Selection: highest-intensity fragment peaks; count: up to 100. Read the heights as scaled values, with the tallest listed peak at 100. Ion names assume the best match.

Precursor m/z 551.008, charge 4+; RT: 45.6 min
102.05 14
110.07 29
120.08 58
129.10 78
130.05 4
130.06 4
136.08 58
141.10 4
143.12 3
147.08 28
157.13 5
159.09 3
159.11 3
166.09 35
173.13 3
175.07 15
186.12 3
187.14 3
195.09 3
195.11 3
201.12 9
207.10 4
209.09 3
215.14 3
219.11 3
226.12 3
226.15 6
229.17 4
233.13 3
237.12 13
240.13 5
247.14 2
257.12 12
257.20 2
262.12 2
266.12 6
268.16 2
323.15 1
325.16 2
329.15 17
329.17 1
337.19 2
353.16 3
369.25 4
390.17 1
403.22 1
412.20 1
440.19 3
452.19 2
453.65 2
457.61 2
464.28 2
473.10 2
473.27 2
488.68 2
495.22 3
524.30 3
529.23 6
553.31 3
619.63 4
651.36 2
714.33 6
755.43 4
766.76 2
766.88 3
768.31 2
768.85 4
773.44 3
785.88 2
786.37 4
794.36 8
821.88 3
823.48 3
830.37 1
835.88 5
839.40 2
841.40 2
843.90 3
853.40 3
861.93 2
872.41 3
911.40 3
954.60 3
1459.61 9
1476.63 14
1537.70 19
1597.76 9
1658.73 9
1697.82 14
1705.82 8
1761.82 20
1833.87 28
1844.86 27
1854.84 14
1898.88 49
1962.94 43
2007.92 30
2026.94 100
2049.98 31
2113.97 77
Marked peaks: 2026.94 -> y18; 2113.97 -> y19; 120.08 -> imm(F); 136.08 -> imm(Y); 1898.88 -> y16; 1962.94 -> y18-CH4SO; 166.09 -> y1; 2049.98 -> y19-CH4SO; 110.07 -> imm(H); 147.08 -> a2; 1761.82 -> y15; 329.15 -> y2; 175.07 -> b2; 1854.84 -> b18-H2O; 1697.82 -> y15-CH4SO; 102.05 -> imm(E); 1459.61 -> b14; 1658.73 -> b16; 794.36 -> b15^2+; 266.12 -> int. GAH; 159.09 -> imm(W); 187.14 -> int. LT-CO; 215.14 -> int. LT; 353.16 -> int. SGAH; 440.19 -> b5; 195.09 -> int. HG; 872.41 -> y15-H2O^2+; 843.90 -> y14-H2O^2+; 412.20 -> a5; 323.15 -> int. GAHG
Call: SSGAHGEEGSARM[Oxidation]WKALTYF
Confidence: probable, 90%
PTMs: oxidation on M13; Elemental formula: C96H141N27O31S; Calculated mass: 2200.0008 Da; Share of listed intensity explained: 61%; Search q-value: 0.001; From protein: Cytochrome c oxidase subunit 6A1, mitochondrial (COX6A1, P13182); Location: 25-44; Order not fixed by the main ion series: G3-A4, G6-W14, L17-T18

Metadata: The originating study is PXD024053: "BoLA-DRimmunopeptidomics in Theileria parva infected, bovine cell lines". Sample species: Bos taurus. Keep in mind that nobody digested this sample with a protease before measuring it.